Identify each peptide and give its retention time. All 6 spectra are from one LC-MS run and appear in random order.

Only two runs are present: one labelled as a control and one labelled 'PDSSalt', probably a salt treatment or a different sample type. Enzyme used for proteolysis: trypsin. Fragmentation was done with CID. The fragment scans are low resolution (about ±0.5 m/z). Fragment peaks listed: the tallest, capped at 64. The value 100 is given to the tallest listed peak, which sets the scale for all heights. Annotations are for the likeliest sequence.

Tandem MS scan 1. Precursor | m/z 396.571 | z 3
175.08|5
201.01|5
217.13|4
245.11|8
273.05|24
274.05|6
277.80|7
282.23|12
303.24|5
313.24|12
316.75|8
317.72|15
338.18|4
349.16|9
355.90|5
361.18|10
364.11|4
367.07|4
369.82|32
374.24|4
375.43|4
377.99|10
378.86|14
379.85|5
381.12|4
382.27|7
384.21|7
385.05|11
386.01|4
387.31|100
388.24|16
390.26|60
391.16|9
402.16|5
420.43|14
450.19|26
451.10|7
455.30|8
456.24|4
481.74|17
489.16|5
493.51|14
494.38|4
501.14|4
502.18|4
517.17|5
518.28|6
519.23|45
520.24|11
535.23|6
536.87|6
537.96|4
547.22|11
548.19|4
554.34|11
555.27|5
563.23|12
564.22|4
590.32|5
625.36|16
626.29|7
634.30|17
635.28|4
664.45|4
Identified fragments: 349.16 y3; 450.19 y4; 563.23 y5; 282.23 y5(2+); 634.30 y6; 317.72 y6(2+); 455.30 b4; 554.34 b5; 625.36 b6; 313.24 b6(2+); 369.82 b7(2+); 420.43 b8(2+); 245.11 y2-17; 451.10 y4 iso1; 555.27 b5 iso1; 564.22 y5 iso1; 626.29 b6 iso1; 635.28 y6 iso1
Leading candidate: KNVIVAITSDK, probability 0.98
RT: 31.3 min

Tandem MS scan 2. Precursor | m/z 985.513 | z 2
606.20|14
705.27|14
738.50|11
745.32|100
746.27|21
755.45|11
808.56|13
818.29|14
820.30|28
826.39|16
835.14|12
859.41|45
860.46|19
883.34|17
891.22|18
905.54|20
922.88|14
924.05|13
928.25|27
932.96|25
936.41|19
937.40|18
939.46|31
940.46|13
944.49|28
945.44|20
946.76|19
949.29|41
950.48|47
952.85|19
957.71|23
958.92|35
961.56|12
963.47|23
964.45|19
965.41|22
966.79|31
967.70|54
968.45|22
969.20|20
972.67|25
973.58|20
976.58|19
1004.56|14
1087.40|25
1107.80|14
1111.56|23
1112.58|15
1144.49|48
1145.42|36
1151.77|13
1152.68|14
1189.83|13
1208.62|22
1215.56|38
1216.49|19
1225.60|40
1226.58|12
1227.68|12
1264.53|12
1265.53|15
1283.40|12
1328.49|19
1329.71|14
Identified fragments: 745.32 y7; 859.41 y8; 1087.40 y10; 1144.49 y11; 1215.56 y12; 1328.49 y13; 835.14 y16(2+); 755.45 b7; 826.39 b8; 1111.56 b11; 1225.60 b12; 738.50 b7-17; 808.56 b8-18; 1208.62 b12-17; 976.58 parent-18(2+); 746.27 y7 iso1; 860.46 y8 iso1; 1112.58 b11 iso1; 1145.42 y11 iso1; 1216.49 y12 iso1; 1226.58 b12 iso1
Leading candidate: STILNLLAGDLNPSEGEAR, probability 0.99
RT: 80.4 min

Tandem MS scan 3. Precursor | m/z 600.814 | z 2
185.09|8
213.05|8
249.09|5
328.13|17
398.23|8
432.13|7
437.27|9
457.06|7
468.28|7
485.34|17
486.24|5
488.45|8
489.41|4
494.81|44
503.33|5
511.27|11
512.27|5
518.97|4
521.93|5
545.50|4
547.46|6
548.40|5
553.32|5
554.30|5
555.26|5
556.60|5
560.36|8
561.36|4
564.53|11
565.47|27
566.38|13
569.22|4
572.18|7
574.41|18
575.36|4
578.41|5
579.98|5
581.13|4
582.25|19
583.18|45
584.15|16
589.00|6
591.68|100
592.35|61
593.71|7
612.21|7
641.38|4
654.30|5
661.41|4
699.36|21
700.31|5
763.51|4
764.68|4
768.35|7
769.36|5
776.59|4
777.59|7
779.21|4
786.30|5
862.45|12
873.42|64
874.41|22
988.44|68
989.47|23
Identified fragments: 432.13 y4; 503.33 y5; 560.36 y6; 661.41 y7; 873.42 y9; 437.27 y9(2+); 988.44 y10; 494.81 y10(2+); 213.05 b2; 328.13 b3; 641.38 b6; 769.36 b8; 485.34 y5-18; 185.09 a2; 591.68 parent-18(2+); 874.41 y9 iso1; 989.47 y10 iso1
Leading candidate: IVDPDTGASLGR, probability 0.99
RT: 36.3 min

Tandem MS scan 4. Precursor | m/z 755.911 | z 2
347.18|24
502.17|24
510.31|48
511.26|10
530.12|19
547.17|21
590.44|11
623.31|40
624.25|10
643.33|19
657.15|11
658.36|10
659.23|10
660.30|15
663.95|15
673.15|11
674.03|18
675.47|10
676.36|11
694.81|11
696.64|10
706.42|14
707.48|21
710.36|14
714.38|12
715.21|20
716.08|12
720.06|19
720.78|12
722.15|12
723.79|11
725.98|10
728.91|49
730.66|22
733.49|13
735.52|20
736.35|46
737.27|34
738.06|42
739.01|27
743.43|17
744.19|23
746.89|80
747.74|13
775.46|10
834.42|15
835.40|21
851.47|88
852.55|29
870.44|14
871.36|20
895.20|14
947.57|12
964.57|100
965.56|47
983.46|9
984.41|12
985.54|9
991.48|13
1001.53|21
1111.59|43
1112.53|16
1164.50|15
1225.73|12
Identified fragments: 347.18 y3; 510.31 y4; 623.31 y5; 736.35 y6; 851.47 y7; 964.57 y8; 1111.59 y9; 1225.73 y10; 547.17 b5; 660.30 b6; 775.46 b7; 1001.53 b9; 1164.50 b10; 834.42 y7-17; 530.12 b5-17; 643.33 b6-17; 870.44 b8-18; 871.36 b8-17; 983.46 b9-18; 746.89 parent-18(2+); 511.26 y4 iso1; 624.25 y5 iso1; 852.55 y7 iso1; 965.56 y8 iso1; 1112.53 y9 iso1
Leading candidate: LGDNFLDLLYSIK, probability 0.99
RT: 92.0 min

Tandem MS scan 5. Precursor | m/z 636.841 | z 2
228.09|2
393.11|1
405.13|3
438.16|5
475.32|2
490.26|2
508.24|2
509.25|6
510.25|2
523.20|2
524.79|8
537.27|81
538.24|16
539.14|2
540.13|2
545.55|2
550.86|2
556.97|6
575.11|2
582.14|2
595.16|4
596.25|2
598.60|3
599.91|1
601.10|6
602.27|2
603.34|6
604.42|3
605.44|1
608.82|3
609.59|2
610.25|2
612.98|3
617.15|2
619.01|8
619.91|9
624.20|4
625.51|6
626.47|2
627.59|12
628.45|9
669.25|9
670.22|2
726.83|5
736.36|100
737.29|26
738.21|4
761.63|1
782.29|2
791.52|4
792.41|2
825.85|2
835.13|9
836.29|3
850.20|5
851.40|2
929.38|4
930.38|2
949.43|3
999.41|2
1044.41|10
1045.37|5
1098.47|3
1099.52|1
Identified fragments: 405.13 y3; 736.36 y6; 835.13 y7; 949.43 y8; 475.32 y8(2+); 524.79 y9(2+); 438.16 b4; 537.27 b5; 1098.47 b10; 509.25 a5; 627.59 parent-18(2+); 538.24 b5 iso1; 737.29 y6 iso1; 836.29 y7 iso1; 1099.52 b10 iso1
Leading candidate: (pyro)-QIVNVPSFMVR, probability 0.99
RT: 80.8 min

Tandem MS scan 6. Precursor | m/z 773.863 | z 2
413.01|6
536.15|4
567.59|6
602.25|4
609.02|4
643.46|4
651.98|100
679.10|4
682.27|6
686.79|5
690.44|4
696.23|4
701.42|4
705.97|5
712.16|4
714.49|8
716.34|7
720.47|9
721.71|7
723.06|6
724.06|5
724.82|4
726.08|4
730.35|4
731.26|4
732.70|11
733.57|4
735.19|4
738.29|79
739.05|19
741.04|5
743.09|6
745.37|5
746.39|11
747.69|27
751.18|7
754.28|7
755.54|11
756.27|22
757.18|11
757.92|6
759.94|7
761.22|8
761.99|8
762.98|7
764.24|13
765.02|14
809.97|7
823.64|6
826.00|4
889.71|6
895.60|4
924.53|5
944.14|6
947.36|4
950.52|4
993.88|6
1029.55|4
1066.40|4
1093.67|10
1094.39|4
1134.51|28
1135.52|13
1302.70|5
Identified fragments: 924.53 y7; 1134.51 y9; 1302.70 y11; 651.98 y11(2+); 720.47 b7-17; 765.02 parent-18(2+); 1135.52 y9 iso1
Leading candidate: DEPAPLNMLDFER, probability 0.99
RT: 76.0 min